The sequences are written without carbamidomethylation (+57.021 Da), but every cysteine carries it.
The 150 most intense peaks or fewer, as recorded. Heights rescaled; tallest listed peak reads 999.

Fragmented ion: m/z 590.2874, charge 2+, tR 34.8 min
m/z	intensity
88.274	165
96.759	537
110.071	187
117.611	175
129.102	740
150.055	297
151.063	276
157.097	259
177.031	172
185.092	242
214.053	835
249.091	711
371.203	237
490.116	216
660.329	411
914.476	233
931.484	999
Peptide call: TM[+15.9949]GTLSTTHSK
ID confidence: very likely
Next best: none close
PTMs: oxidation on M2
Chemical formula: C47H82N14O19S
Intensity explained: 56%
Bond coverage: 3 of 10
Interpreted peaks:
110.071 imm. H
129.102 y1-H2O
185.092 b2-CH4SO
249.091 b2
371.203 y3
660.329 y6
914.476 y9-NH3
931.484 y9

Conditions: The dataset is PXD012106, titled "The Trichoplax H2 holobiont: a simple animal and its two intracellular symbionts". Sample organism: Trichoplax sp. H2. Recorded for this sample: material: whole animals. Protein digestion was performed with trypsin. Spectra were recorded on Q Exactive using HCD fragmentation.